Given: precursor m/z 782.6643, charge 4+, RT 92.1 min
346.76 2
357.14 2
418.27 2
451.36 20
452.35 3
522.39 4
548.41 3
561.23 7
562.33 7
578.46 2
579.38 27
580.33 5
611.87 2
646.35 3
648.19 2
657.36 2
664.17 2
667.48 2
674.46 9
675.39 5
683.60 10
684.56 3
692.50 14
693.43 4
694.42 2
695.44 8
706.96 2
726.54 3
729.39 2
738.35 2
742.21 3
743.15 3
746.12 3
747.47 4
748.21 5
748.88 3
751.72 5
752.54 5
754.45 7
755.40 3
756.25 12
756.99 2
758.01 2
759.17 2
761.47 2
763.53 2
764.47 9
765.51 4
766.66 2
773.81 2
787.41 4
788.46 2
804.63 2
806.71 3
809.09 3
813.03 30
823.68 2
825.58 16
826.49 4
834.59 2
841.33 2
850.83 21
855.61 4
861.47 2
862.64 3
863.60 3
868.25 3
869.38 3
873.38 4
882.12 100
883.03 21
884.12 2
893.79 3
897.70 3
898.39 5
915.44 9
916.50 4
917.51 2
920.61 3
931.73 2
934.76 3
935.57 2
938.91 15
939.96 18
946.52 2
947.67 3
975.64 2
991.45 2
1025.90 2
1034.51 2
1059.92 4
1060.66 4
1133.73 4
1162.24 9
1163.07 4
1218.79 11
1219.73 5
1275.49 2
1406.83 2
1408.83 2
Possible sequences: {"[+304.2071]-VEAAHC[+57.0215]AAC[+57.0215]DLFIPMQFGIIQK[+304.2071]": 0.99}
PTMs: a TMTpro tag on the N-terminus, carbamidomethylation on C6, carbamidomethylation on C9 and a TMTpro tag on K22; Intensity explained: 39%; Bond coverage: 7 of 21; From protein: A-kinase anchor protein 8-like (AKAP8L, Q9ULX6); Location: 479-500; Measured neutral mass: 3126.628 Da
Explained peaks: y_1 = 451.36, y_2 = 579.38, y_3 = 692.50, y_5 = 862.64, y_9^2 = 683.60, b_12^2 = 825.58, b_13^2 = 882.12, b_17^2 = 1133.73, b_18^2 = 1162.24, b_19^2 = 1218.79, y_3-H2O = 674.46, y_1 13C = 452.35, y_2 13C = 580.33, y_3 13C = 693.43

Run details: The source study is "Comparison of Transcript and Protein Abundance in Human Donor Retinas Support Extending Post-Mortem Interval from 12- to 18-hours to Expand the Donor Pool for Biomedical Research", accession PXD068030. Origin (species): Homo sapiens. Sample conditions: material: retina (macular punch inferior to fovea); mixed in multiplex: post-mortem interval 12 h and 18 h, 7 donors; fraction: high pH fraction 33% acetonitrile. Cleaved with trypsin. Fragment spectra were generated by CID and measured on Orbitrap Eclipse. Fragments were measured at unit resolution, so match them within 0.5 m/z.